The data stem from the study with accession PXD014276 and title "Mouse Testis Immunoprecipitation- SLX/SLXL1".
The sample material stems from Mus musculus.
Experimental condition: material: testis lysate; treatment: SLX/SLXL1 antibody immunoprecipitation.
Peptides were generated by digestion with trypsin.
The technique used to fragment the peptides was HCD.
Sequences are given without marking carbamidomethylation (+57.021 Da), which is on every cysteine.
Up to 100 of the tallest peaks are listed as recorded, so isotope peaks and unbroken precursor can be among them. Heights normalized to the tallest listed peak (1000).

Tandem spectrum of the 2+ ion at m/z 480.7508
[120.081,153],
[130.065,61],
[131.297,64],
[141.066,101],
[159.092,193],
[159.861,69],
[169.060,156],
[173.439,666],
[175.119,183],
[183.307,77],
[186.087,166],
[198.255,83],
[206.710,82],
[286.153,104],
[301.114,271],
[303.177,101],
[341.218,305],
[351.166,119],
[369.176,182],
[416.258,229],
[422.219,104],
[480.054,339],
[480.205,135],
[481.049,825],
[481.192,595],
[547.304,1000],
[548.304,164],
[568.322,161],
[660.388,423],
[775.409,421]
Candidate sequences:
1) ANDIMLQR - very high, 99%
Formula: C39H69N13O13S; Theoretical neutral mass: 959.4859 Da; Bond coverage: 6 of 7; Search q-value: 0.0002; Source protein: Cancer-associated gene 1 protein homolog (Cage1, Q5IR70); Location: 656-663; Order taken from the database: A1-N2
Peak identities: 169.060 (b2-NH3), 175.119 (y1), 186.087 (b2), 286.153 (y2-NH3), 301.114 (b3), 303.177 (y2), 416.258 (y3), 547.304 (y4), 548.304 (y4 isotope), 660.388 (y5), 775.409 (y6)